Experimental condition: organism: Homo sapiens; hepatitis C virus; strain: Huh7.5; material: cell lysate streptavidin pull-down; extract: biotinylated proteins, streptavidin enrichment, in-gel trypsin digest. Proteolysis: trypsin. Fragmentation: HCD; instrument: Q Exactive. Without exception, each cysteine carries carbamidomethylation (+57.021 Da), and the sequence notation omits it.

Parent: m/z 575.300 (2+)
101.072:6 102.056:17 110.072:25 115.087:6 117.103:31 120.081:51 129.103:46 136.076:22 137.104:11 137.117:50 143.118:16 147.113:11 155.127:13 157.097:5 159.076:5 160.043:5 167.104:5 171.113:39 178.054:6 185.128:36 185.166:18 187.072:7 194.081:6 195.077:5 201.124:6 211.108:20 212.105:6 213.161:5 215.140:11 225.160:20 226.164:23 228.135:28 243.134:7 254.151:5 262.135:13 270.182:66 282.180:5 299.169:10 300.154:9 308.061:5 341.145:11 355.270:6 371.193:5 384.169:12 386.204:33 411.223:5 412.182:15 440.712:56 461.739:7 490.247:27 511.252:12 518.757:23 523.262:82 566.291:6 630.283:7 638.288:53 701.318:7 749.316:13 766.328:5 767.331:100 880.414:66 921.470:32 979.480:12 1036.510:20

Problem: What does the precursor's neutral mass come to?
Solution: 1148.585 Da [(m/z − 1.00728) × 2].

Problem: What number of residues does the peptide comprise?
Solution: Residues: 10.

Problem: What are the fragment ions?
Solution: 185.128 y1, 299.169 y2, 386.204 y3, 523.262 y4, 638.288 y5, 767.331 y6, 384.169 y6(2+), 880.414 y7, 440.712 y7(2+), 979.480 y8, 490.247 y8(2+), 1036.510 y9, 518.757 y9(2+), 171.113 b2, 270.182 b3, 749.316 y6-18, 143.118 a2, 566.291 precursor-18(2+), 129.103 int. GV-28, 157.097 int. GV, 185.166 int. VI-28, 213.161 int. VI, 215.140 int. IE-28, 243.134 int. IE, 102.056 Imm-E, 110.072 Imm-H

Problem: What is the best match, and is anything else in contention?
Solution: LGVIEDHSNR[+10.0083] (99%)

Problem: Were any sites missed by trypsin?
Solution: It has none.